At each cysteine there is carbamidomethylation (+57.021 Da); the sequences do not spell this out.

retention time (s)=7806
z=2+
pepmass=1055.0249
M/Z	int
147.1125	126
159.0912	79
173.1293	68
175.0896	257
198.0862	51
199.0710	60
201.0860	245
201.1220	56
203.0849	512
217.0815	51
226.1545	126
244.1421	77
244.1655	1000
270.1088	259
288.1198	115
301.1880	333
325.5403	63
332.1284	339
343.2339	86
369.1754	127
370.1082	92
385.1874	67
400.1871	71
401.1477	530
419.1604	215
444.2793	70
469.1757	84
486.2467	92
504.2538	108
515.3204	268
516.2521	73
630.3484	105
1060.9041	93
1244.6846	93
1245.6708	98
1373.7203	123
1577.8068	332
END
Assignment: MAESIGFESLDSLVDATVPK (0.99)
PTMs: none | Explained intensity: 77% | Backbone bonds with an ion: 12 of 19 | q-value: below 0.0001 | Taxon: Glycine max
Peaks accounted for: 244.17 [y2] | 401.15 [b4-H2O] | 203.08 [b2] | 332.13 [b3] | 1577.81 [y15] | 515.32 [y5] | 270.11 [int AES-H2O] | 175.09 [a2] | 201.09 [int AE] | 419.16 [b4] | 147.11 [y1] | 226.15 [y2-H2O] | 1373.72 [y13] | 288.12 [int AES] | 630.35 [y6] | 1244.68 [y12] | 343.23 [y3] | 444.28 [y4] | 173.13 [int SI-CO] | 199.07 [int ES-H2O] | 201.12 [int SI] | 217.08 [int ES]

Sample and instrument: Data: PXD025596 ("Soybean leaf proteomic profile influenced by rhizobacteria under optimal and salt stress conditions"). Biological source: Glycine max. The sample: material: leaf; setting: growth chamber, vermiculite; time: 28 days after planting. The proteins were cleaved with trypsin. Measurements were performed with Q Exactive HF as the instrument.